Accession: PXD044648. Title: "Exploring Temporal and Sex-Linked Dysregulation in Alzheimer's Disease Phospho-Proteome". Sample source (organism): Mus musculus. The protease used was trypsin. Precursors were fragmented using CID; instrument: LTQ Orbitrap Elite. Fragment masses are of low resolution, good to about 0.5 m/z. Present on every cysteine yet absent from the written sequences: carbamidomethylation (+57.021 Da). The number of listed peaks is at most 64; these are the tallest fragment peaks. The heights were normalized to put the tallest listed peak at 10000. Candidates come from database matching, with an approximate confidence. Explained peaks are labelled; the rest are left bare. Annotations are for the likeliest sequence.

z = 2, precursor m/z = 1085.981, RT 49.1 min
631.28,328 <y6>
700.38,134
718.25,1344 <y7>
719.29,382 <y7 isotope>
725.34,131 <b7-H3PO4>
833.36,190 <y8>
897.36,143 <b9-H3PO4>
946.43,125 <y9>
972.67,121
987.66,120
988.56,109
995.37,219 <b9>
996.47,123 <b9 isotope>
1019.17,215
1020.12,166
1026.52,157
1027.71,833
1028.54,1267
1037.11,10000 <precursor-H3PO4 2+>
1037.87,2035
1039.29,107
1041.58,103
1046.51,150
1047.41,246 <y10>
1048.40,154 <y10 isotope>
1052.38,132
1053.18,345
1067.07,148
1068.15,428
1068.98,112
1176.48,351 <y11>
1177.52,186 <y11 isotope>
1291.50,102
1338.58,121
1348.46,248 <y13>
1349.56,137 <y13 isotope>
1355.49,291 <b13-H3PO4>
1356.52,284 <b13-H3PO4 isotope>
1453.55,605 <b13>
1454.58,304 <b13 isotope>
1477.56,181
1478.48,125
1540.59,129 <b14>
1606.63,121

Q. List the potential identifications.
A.
* KVAS[+79.9663]VEEGDETLDSPGSQSR [very strong]

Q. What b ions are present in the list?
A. b9, b13 and b14.

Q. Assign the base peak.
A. The peak at m/z 1037.11 is assigned to precursor-H3PO4 2+, which represents the whole peptide after loss of phosphoric acid.

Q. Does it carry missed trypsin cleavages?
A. The missed-cleavage count is 1, with no cut after K1.